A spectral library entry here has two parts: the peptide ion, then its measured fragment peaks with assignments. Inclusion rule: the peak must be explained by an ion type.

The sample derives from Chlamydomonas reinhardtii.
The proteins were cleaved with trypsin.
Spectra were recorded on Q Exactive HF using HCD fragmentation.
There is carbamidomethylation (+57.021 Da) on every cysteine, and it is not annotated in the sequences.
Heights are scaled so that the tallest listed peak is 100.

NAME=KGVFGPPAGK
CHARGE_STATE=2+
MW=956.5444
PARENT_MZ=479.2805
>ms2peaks
(101.108, 6) a1
(120.081, 7) immonium F
(129.102, 100) y1-18
(130.086, 19) y1-17
(147.113, 27) y1
(169.097, 13) b2-17
(186.123, 14) b2
(204.134, 27) y2
(226.119, 14) internal PAG
(257.197, 6) a3
(266.149, 7) internal PPA
(267.182, 6) b3-18
(275.171, 7) y3
(285.192, 10) b3
(372.224, 9) y4
(432.261, 6) b4
(469.277, 30) y5
(470.769, 8) precursor-17^2
(489.281, 12) b5
(526.298, 24) y6
(673.366, 24) y7
(754.417, 6) b8
(772.432, 7) y8
(829.459, 26) y9
Assignment confidence: very high, 99%

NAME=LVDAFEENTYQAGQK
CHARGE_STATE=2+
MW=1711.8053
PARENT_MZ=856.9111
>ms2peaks
(120.081, 34) immonium F
(129.102, 9) y1-18
(130.086, 5) y1-17
(147.113, 12) y1
(159.076, 5) internal DA-28
(185.165, 100) a2
(187.072, 11) internal DA
(213.160, 39) b2
(219.113, 9) internal AF
(258.145, 6) y2-17
(277.118, 14) internal FE
(286.140, 12) internal VDA
(328.187, 62) b3
(332.193, 23) y3
(334.140, 21) internal DAF
(371.230, 7) a4
(399.224, 15) b4
(403.230, 38) y4
(463.181, 9) internal DAFE
(514.261, 12) y5-17
(531.290, 16) y5
(694.351, 18) y6
(795.397, 15) y7
(892.410, 6) y8-17
(909.446, 20) y8
(1019.479, 7) b9
(1021.458, 7) y9-17
(1038.483, 24) y9
(1149.504, 7) y10-18
(1150.503, 7) y10-17
(1167.526, 26) y10
(1314.598, 19) y11
(1483.620, 6) y13-17
(1500.667, 14) y13
Assignment confidence: very high, 99%

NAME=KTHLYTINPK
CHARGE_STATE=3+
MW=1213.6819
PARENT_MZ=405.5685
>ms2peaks
(110.072, 35) immonium H
(129.102, 30) y1-18
(130.086, 7) y1-17
(136.076, 100) immonium Y
(147.113, 19) y1
(226.155, 6) y2-18
(244.166, 28) y2
(322.187, 10) b5^2
(341.184, 4) y3-17
(350.181, 5) b3-17
(352.197, 5) internal THL
(367.209, 7) b3
(471.294, 5) y4
(572.342, 10) y5
(735.403, 6) y6
Assignment confidence: very high, 99%

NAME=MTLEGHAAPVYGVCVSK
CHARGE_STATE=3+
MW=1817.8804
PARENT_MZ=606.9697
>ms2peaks
(104.053, 68) immonium M
(110.072, 39) immonium H
(129.102, 31) y1-18
(133.043, 20) immonium C(cam)
(136.076, 100) immonium Y
(147.112, 22) y1
(167.092, 10) internal GH-28
(169.134, 52) internal PV-28
(195.087, 10) internal GH
(197.129, 21) internal PV
(205.102, 52) a2
(215.085, 20) b2-18
(216.134, 11) y2-18
(232.111, 10) internal VC-28
(233.095, 34) b2
(234.145, 34) y2
(243.134, 10) internal LE
(260.106, 11) internal VC
(266.124, 13) internal GHA
(317.129, 22) internal GVC
(320.160, 10) internal VYG
(333.215, 15) y3
(337.161, 11) internal GHAA
(395.167, 11) internal EGHA
(406.694, 10) y7^2
(437.215, 10) internal LEGH
(493.244, 42) y4
(592.314, 14) y5
(649.333, 60) y6
(669.301, 9) b6
(740.341, 19) b7
(811.378, 47) b8
(812.394, 84) y7
(911.451, 10) y8
(1007.492, 11) b10
(1008.518, 52) y9
(1079.551, 17) y10
(1150.602, 15) y11
Assignment confidence: very high, 99%